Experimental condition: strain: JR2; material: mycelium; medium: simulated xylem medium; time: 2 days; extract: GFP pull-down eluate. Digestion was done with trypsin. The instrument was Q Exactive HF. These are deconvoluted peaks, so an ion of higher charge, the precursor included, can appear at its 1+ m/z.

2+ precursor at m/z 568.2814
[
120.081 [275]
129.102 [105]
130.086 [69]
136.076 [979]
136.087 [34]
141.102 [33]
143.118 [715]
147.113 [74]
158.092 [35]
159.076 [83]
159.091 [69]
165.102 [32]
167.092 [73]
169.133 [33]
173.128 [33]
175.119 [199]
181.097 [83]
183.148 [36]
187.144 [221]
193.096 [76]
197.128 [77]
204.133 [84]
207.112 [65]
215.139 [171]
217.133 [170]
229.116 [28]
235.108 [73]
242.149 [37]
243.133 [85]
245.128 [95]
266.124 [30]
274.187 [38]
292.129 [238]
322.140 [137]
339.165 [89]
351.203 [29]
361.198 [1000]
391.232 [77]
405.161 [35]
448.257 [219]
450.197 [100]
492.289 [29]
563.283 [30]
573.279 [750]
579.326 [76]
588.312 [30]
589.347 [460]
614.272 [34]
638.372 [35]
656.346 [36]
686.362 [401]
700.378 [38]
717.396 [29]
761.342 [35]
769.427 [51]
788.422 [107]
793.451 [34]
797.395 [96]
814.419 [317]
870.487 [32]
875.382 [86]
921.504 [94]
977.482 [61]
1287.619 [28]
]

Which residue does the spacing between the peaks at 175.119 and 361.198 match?
Observed difference: 186.079. Matching residue: tryptophan (W). Residue mass: 186.079.

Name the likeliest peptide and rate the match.
TGYQLPDWR
Reliability: 99%
Also possible: none in contention

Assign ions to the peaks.
136.08 [Imm-Y], 158.09 [y(1)-NH3], 159.08 [b(2)], 159.09 [Imm-W], 175.12 [y(1)], 242.15 [QL internal], 292.13 [YQ internal], 322.14 [b(3)], 361.20 [y(2)], 450.20 [b(4)], 563.28 [b(5)], 573.28 [y(4)], 686.36 [y(5)], 797.40 [y(6)-NH3], 814.42 [y(6)], 977.48 [y(7)]

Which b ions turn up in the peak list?
b2, b3, b4 and b5.

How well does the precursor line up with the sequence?
Using the theoretical m/z of 568.2802, one obtains an error of +2.1 ppm.

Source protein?
SGNH hydrolase-type esterase domain-containing protein (BJF96_g4579, A0A2J8FG89), residues 248 to 256.

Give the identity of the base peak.
It is y(2) at m/z 361.198: the last 2 residues (WR), charge 1+.